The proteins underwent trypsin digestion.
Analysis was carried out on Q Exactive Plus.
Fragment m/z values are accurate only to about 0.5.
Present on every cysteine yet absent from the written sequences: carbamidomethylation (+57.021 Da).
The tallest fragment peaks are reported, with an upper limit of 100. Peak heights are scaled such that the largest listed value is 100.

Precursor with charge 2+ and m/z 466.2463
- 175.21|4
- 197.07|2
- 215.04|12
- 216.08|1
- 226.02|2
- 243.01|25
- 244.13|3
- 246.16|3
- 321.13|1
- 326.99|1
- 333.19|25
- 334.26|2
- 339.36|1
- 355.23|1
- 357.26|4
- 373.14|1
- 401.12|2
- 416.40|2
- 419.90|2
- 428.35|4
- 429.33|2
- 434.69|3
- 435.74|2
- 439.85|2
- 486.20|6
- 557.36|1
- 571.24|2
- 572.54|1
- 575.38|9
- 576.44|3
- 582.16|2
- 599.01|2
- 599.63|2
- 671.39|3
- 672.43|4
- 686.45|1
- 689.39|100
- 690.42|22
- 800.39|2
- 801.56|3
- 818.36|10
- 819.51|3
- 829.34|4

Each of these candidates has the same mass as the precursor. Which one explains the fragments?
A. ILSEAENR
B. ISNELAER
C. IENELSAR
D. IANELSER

Answer C: IENELSAR.

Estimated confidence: high
What each peak is:
175.21 y1
215.04 a2
243.01 b2
246.16 y2
333.19 y3
357.26 b3
428.35 y4-H2O
486.20 b4
575.38 y5
576.44 y5 13C
671.39 y6-H2O
672.43 y6-NH3
689.39 y6
690.42 y6 13C
801.56 y7-NH3
818.36 y7
819.51 y7 13C